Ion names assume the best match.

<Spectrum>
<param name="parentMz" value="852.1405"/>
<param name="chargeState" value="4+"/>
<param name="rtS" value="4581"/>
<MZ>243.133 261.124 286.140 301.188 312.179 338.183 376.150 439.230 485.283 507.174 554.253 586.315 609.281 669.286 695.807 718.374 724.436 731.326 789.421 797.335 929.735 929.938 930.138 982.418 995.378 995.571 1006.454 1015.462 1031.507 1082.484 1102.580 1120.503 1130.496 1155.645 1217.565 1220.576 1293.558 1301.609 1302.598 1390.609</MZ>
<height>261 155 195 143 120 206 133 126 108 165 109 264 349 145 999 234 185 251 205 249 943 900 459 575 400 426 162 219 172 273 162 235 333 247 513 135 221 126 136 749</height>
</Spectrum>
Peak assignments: 982.418: y8; 1082.484: b21²⁺; 797.335: y6; 338.183: y2; 1006.454: y17-NH3²⁺; 669.286: y5; 1301.609: y23-NH3²⁺; 554.253: y4
Sequence: LSGGEQQSSDAGLFKEEGDLDFLGQQDTDYR
Estimated confidence: uncertain
Measured neutral mass: 3404.533 Da

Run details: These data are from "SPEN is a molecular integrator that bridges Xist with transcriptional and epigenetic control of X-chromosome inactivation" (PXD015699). Species sampled: Mus musculus. Sample conditions: material: nuclear extract; extract: GFP-trap immunoprecipitate. The peptides come from proteins digested with trypsin. The instrument in this experiment was Q Exactive HF-X; ions were fragmented by HCD.